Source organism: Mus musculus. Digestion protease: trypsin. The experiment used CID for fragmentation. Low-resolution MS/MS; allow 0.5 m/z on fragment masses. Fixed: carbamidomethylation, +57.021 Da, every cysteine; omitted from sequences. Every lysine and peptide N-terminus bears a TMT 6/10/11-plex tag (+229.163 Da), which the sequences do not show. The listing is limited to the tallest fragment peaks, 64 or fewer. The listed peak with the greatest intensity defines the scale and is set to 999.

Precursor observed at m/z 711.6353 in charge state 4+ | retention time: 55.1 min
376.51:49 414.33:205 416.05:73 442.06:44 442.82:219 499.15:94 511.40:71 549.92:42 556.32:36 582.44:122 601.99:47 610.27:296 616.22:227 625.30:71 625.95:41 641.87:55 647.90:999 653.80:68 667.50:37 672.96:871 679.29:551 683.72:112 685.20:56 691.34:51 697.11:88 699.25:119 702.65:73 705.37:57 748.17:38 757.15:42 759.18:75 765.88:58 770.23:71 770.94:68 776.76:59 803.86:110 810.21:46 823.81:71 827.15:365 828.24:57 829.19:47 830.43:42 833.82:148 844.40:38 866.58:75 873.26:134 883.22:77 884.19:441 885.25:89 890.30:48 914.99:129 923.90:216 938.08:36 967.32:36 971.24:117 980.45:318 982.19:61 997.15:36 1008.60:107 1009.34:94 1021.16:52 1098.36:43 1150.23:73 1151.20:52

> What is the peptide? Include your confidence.
VIAQPENHAEAQEVTIGPQSVAVAR
How sure: 99%
Not ruled out: none found

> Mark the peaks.
414.33 = y8²⁺ or a2, 416.05 = y4, 442.06 = b2, 442.82 = y9²⁺, 499.15 = y10²⁺, 601.99 = y6, 759.18 = b12²⁺, 823.81 = b13²⁺, 827.15 = y8, 828.24 = y8 iso1, 873.26 = b14²⁺, 884.19 = y9, 885.25 = y9 iso1, 914.99 = b15-H2O²⁺, 923.90 = b15²⁺, 971.24 = b16-H2O²⁺, 980.45 = b16²⁺, 1008.60 = b17²⁺, 1098.36 = y11

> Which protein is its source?
Nectin-2 (Nectin2, P32507), residues 149 to 173.